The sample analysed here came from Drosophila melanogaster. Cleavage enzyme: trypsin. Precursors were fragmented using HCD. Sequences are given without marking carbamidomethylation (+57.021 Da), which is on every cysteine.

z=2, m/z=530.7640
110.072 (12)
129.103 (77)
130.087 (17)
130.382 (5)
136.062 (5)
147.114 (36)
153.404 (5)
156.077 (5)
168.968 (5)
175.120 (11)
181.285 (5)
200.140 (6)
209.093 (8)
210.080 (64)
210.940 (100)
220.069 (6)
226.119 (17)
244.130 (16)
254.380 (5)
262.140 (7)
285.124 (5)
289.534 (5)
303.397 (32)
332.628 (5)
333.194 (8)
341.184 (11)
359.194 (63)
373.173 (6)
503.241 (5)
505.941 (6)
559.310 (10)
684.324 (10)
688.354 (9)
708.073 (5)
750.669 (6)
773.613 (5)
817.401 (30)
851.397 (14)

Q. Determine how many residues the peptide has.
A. The peptide is 9 residues long.

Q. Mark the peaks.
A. 147.114 y1+ +K, 262.140 y2+ +D, 359.194 y3+ +P, 559.310 y5+ +TV, 688.354 y6+ +E, 817.401 y7+ +E, 244.130 b2+ +DK, 373.173 b3+ +E, 129.103 y1-H2O+, 130.087 y1-NH3+, 341.184 y3-H2O+, 226.119 b2-H2O+, 684.324 b6-H2O+

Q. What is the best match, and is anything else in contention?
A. {"DKEETVPDK": "99%"}

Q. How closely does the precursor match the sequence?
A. The deviation from the calculated m/z of 530.7615 is +4.7 ppm.

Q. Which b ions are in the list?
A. b2 and b3.

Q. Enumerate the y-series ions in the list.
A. y1, y2, y3, y5, y6 and y7.